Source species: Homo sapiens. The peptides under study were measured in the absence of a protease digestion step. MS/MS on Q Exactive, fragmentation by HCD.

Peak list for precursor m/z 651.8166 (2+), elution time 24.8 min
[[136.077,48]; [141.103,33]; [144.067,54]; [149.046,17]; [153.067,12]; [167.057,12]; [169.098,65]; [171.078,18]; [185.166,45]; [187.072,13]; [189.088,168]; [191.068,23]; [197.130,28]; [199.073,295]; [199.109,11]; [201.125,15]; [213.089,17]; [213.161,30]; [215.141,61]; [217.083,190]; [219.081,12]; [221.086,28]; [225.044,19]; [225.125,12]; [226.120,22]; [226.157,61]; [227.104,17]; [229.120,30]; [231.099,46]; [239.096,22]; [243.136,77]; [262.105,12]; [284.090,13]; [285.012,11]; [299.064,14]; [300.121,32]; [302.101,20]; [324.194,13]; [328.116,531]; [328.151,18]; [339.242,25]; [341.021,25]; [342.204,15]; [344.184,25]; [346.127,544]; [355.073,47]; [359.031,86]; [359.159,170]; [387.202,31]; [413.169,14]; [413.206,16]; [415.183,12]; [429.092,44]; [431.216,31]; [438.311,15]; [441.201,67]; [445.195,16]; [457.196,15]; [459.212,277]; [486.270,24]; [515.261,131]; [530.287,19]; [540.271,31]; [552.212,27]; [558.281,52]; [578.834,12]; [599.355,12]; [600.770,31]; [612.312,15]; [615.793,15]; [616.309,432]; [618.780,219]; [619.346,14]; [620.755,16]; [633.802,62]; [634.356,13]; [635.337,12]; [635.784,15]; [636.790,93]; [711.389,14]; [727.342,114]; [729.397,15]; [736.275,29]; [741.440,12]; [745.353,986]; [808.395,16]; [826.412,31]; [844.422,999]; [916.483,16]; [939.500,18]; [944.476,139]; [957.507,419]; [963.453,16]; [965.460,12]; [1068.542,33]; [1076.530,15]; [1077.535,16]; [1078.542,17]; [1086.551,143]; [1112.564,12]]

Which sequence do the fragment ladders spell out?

For the precursor at m/z 651.8166 in charge state 2+, the neutral mass is 1301.619 Da.

Start at 19.018 (water plus a proton) and follow the y series from the C-terminus:
y2 191.068: +172.050 = possibly D + G (order not shown)
y3 262.105: +71.037 = A
y4 359.159: +97.054 = P
y5 515.261: +156.102 = R
y6 616.309: +101.048 = T
y7 745.353: +129.044 = E
y8 844.422: +99.069 = V
y9 957.507: +113.085 = L/I
y10 1086.551: +129.044 = E
Spacing between the final y ion and MH+: 216.07 = possibly C + L/I, or D + T, or E + S (order not shown)

The b-ion series, read from the N-terminus, with a start of 1.007 (one proton):
b2 217.083: +216.076 = possibly C + L/I, or D + T, or E + S (order not shown)
b3 346.127: +129.044 = E
b4 459.212: +113.085 = L/I
b5 558.281: +99.069 = V
b? 944.476: +386.195 = a stretch of undetermined residues
b? 1112.564: +168.088 = possibly A + P (order not shown)
From the end of the b ladder to the whole peptide (MH+, less water): 172.05 = possibly D + G (order not shown)

Sequence with mass gaps: <gap 216.076>ELVETRPA<gap 172.050>. Any L could be I.

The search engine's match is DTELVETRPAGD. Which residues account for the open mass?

- DT: calculated 216.075, observed 216.076
- GD: calculated 172.048, observed 172.050
The peptide's calculated mass is 1301.610 Da.

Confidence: 0.99
Peak assignments:
- 191.068: y2
- 262.105: y3
- 359.159: y4
- 515.261: y5
- 616.309: y6
- 745.353: y7
- 844.422: y8
- 957.507: y9
- 1086.551: y10
- 217.083: b2
- 346.127: b3
- 459.212: b4
- 558.281: b5
- 944.476: b8
- 1112.564: b10
- 727.342: y7-H2O
- 826.412: y8-H2O
- 939.500: y9-H2O
- 1068.542: y10-H2O
- 199.073: b2-H2O
- 328.116: b3-H2O
- 441.201: b4-H2O
- 540.271: b5-H2O
- 189.088: a2
- 431.216: a4
- 530.287: a5
- 916.483: a8
- 141.103: internal PA-CO
- 169.098: internal PA
- 185.166: internal LV-CO
- 201.125: internal VE-CO
- 213.089: internal TE-H2O
- 213.161: internal LV
- 215.141: internal EL-CO
- 225.125: internal EL-H2O
- 226.120: internal PAG
- 229.120: internal VE
- 231.099: internal TE
- 243.136: internal EL
- 324.194: internal ELV-H2O
- 342.204: internal ELV
- 344.184: internal TEL
- 387.202: internal ETR
- 486.270: internal VETR